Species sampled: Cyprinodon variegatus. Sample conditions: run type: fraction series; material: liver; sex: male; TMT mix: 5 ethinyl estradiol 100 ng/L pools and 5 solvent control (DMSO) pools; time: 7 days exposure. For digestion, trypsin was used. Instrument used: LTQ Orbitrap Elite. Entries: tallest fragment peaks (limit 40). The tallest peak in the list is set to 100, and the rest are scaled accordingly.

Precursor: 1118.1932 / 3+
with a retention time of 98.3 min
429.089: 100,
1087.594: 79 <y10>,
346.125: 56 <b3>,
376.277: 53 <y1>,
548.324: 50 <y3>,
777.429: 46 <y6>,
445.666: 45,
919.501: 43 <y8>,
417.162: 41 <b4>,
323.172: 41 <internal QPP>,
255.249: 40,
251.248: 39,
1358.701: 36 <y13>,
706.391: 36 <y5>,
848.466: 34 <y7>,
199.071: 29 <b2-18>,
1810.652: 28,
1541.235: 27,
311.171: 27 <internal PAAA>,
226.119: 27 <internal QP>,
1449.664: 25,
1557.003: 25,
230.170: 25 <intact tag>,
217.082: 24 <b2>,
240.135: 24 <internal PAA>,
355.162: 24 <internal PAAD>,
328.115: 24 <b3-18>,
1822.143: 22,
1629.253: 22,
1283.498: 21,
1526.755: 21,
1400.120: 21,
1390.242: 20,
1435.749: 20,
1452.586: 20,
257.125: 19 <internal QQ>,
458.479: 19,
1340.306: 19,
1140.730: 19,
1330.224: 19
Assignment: [+42.0106]-SSEAETQQQPPQPAADAESPSSPAAAASAGDK[+229.1629] - 90%
Molecular formula: C135[13C]4H219N38[15N]O57
Calculated monoisotopic mass: 3351.5542 Da
Precursor mass error: +1.1 ppm
Explained intensity: 56%
Organism: Cyprinodon variegatus
Neutral mass: 3351.558 Da
Residues the ladder does not order: S1-S2, E5-S19, P20-S22, P23-A24, S28-A29, G30-D31